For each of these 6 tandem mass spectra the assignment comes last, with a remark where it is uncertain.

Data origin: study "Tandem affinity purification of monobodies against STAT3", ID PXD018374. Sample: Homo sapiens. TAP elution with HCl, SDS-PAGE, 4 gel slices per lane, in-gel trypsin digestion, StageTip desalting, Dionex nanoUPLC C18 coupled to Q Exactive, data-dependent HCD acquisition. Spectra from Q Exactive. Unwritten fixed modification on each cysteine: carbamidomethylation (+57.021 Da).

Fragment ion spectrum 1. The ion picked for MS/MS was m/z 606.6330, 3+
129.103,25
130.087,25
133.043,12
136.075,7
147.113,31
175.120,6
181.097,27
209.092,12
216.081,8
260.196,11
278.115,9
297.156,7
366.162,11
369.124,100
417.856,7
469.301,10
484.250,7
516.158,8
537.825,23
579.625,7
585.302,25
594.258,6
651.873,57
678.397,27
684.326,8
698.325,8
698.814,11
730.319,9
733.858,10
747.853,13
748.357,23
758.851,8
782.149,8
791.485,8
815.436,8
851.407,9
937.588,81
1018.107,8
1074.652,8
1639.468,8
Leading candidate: [Gln->pyro-Glu]-QPCM[Oxidation]PMHPDRPLVIK (99%)
Formula: C79H128N22O21S3; Precursor error: -0.8 ppm; Share of listed intensity explained: 72%; Source protein: Signal transducer and activator of transcription 3 (STAT3, P40763); Protein's organism: Homo sapiens; Order not shown by the fragments: Q1-P2, P5-M6, P8-L12
Assignments: 147.113: y1; 260.196: y2; 937.588: y8; 469.301: y8²⁺; 1074.652: y9; 537.825: y9²⁺; 651.873: y11²⁺; 209.092: b2; 369.124: b3; 516.158: b4; 730.319: b12²⁺; 129.103: y1-H2O; 130.087: y1-NH3; 181.097: a2; 585.302: prec-CH4SO³⁺; 366.162: int(PMH); 678.397: int(PDRPLV); 133.043: immonium C(cam)

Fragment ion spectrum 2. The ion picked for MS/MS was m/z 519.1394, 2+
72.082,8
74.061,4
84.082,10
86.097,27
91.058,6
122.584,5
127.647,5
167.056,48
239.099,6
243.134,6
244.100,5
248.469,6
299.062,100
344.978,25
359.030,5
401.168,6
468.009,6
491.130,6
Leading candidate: no confident match

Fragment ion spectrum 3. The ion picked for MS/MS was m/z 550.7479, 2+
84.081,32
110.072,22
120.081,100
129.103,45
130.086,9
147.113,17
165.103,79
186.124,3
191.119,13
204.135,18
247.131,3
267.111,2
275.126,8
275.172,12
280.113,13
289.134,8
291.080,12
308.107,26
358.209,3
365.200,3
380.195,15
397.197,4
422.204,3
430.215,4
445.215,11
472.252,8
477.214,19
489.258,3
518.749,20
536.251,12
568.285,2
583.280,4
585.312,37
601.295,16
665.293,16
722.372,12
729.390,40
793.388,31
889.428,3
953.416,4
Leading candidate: FCKENM[Oxidation]AGK (99%)
Formula: C45H73N13O15S2; Precursor error: +2.0 ppm; Share of listed intensity explained: 69%; Source protein: Signal transducer and activator of transcription 3 (STAT3, P40763); Protein's organism: Homo sapiens; Order not shown by the fragments: none
Assignments: 147.113: y1; 204.135: y2; 275.172: y3; 422.204: y4; 536.251: y5; 665.293: y6; 793.388: y7; 397.197: y7²⁺; 953.416: y8; 477.214: y8²⁺; 308.107: b2; 129.103: y1-H2O; 130.086: y1-NH3; 186.124: y2-H2O; 358.209: y4-CH4SO; 472.252: y5-CH4SO; 601.295: y6-CH4SO; 729.390: y7-CH4SO; 365.200: y7-CH4SO²⁺; 889.428: y8-CH4SO; 445.215: y8-CH4SO²⁺; 280.113: a2; 518.749: prec-CH4SO²⁺; 289.134: int(CK); 84.081: immonium K-NH3; 120.081: immonium F

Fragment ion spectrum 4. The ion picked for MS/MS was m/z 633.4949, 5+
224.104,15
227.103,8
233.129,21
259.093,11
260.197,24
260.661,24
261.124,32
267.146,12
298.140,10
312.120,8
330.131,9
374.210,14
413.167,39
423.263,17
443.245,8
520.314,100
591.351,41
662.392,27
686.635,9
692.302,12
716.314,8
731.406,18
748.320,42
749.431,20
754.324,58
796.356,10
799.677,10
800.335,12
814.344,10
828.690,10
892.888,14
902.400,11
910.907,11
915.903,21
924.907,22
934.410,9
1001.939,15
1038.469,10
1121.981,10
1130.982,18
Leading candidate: no reliable match

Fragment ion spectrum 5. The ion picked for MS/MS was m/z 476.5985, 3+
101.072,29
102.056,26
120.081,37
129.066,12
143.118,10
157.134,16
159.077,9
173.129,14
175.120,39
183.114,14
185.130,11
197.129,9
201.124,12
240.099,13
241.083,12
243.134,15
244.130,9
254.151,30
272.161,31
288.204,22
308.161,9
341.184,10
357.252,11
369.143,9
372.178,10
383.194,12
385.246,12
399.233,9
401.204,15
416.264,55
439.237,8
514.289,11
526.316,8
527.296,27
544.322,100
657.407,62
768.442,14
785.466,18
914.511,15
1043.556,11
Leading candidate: unknown

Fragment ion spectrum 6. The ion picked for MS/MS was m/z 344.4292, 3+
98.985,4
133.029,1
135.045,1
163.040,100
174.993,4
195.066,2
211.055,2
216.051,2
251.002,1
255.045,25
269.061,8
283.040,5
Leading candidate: none found